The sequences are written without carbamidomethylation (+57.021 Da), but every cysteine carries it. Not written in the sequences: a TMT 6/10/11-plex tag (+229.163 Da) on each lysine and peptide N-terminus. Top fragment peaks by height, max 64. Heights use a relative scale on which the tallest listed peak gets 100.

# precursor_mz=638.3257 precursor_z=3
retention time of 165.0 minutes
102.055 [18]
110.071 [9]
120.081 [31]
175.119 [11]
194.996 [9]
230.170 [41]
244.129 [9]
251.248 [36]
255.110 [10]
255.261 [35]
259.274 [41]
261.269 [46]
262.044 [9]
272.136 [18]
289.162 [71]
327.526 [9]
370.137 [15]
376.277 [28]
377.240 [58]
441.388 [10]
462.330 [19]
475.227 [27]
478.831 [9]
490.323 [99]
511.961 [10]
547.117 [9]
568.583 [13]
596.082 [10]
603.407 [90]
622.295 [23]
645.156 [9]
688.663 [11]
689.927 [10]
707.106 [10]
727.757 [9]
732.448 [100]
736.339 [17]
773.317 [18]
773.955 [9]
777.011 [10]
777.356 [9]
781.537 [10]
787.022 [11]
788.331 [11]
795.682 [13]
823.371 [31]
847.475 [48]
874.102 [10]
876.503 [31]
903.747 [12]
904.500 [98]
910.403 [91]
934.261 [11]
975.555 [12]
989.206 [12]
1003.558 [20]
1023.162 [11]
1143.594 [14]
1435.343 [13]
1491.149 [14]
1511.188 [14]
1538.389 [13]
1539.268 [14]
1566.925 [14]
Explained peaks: 175.119 y1; 289.162 y2; 475.227 y4; 622.295 y5; 736.339 y6; 823.371 y7; 910.403 y8; 377.240 b1; 490.323 b2; 603.407 b3; 732.448 b4; 847.475 b5; 904.500 b6; 1003.558 b7; 272.136 y2-17; 462.330 a2; 876.503 a6; 244.129 internal GVS; 102.055 immonium E; 120.081 immonium F; 230.170 tag ion
Rank 1: FLLEN(deam)GVSSNFADNR
ID confidence: 0.99
Modified residues: deamidation on N5; Formula: C81[13C]4H130N21[15N]O28; Bond coverage: 13 of 14; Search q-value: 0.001; Precursor neutral mass: 1911.955 Da

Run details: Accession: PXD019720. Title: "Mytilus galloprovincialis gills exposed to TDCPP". The specimen is from Mytilus galloprovincialis. Recorded for this sample: run type: fraction series; material: gills; mixed conditions: control, solvent control (acetone) and TDCPP 10 µg/L at 7 and 28 days; extract: high pH reversed-phase peptide fraction; fraction: fraction 4. Enzyme: trypsin. The measurements were made on LTQ Orbitrap Elite.